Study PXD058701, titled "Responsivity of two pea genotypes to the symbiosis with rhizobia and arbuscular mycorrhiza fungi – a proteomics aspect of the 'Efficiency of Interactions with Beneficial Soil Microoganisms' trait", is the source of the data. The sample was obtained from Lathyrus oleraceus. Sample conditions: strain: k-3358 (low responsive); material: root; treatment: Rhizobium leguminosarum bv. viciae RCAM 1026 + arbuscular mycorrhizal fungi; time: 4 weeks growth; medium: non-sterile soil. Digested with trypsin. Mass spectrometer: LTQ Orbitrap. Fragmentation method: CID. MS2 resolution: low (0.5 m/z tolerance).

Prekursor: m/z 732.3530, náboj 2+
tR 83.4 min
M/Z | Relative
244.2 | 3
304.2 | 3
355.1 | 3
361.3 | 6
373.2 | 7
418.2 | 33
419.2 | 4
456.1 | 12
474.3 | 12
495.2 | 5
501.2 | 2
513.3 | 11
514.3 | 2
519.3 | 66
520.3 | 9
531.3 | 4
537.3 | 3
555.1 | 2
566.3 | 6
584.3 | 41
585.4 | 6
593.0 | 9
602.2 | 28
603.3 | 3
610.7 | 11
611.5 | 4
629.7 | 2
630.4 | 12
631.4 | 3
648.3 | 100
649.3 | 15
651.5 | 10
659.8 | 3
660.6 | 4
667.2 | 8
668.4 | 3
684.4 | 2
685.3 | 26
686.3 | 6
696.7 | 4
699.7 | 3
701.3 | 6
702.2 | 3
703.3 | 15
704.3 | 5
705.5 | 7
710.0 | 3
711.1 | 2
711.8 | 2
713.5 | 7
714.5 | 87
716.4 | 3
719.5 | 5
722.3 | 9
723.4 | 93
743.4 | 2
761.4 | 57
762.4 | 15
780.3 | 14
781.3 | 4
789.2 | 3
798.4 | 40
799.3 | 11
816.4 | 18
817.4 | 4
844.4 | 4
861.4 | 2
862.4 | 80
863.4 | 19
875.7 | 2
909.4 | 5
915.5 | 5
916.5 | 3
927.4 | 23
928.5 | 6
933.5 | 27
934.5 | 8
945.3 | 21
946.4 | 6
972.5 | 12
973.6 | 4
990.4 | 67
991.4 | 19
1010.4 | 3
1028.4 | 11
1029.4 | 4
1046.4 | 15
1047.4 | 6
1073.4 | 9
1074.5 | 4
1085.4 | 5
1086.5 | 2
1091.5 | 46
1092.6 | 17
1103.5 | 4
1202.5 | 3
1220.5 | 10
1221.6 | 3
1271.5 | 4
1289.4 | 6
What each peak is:
* 304.2 = y2
* 361.3 = y3
* 418.2 = y4
* 519.3 = y5
* 648.3 = y6
* 761.4 = y7
* 862.4 = y8
* 933.5 = y9
* 990.4 = y10
* 1091.5 = y11
* 1220.5 = y12
* 610.7 = y12++
* 244.2 = b3
* 373.2 = b4
* 474.3 = b5
* 531.3 = b6
* 602.2 = b7
* 703.3 = b8
* 816.4 = b9
* 945.3 = b10
* 1046.4 = b11
* 1103.5 = b12
* 743.4 = y7-H2O
* 844.4 = y8-H2O
* 915.5 = y9-H2O
* 972.5 = y10-H2O
* 1073.4 = y11-H2O
* 1202.5 = y12-H2O
* 651.5 = y13-H2O++
* 355.1 = b4-H2O
* 456.1 = b5-H2O
* 513.3 = b6-H2O
* 584.3 = b7-H2O
* 685.3 = b8-H2O
* 798.4 = b9-H2O
* 927.4 = b10-H2O
* 1028.4 = b11-H2O
* 1085.4 = b12-H2O
* 1271.5 = b14-H2O
* 723.4 = p-H2O++
* 419.2 = y4 iso1
* 514.3 = b6-H2O iso1
* 520.3 = y5 iso1
* 585.4 = b7-H2O iso1
* 603.3 = b7 iso1
* 649.3 = y6 iso1
* 686.3 = b8-H2O iso1
* 704.3 = b8 iso1
* 762.4 = y7 iso1
* 799.3 = b9-H2O iso1
* 817.4 = b9 iso1
* 863.4 = y8 iso1
* 916.5 = y9-H2O iso1
* 928.5 = b10-H2O iso1
* 934.5 = y9 iso1
* 946.4 = b10 iso1
* 973.6 = y10-H2O iso1
* 991.4 = y10 iso1
* 1029.4 = b11-H2O iso1
* 1047.4 = b11 iso1
* 1086.5 = b12-H2O iso1
* 1092.6 = y11 iso1
* 1221.6 = y12 iso1
Best hit: SGVETGATLETGGER, probability 99%
Modified residues: none; Molecular formula: C58H98N18O26; Precursor error: +1.0 ppm; Bond coverage: 11 of 14; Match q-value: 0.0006; Residues the ladder does not order: S1-V3, E14-R15